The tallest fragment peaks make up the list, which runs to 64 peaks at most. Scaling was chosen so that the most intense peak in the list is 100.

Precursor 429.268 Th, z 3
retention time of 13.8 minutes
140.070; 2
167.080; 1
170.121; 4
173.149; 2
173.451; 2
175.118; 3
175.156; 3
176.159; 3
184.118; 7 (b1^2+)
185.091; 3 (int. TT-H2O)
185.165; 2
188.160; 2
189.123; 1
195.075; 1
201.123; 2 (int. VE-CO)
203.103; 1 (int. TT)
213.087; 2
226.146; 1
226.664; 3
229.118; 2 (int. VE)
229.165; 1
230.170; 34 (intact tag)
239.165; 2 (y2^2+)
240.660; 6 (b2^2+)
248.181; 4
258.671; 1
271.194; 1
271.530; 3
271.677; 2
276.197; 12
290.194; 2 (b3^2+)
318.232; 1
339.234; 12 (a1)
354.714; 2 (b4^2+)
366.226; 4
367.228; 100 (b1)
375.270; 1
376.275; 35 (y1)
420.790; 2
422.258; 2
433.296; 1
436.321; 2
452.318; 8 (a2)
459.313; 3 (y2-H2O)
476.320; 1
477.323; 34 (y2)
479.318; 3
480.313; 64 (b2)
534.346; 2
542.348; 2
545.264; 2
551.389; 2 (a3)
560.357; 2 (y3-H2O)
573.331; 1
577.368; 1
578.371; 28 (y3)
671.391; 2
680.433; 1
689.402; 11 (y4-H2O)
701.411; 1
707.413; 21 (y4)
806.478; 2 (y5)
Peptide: [+229.1629]-HLVETTK[+229.1629]
Reliability: weak
Other possibilities: [+229.1629]-HIVETTK[+229.1629], weak
Observed mass: 1284.782 Da

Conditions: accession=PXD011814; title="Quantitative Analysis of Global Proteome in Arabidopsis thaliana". The sample under study is from Arabidopsis thaliana. Experimental condition: material: seedling. Protease used: trypsin. For these measurements the instrument was Q Exactive and fragmentation was done by HCD.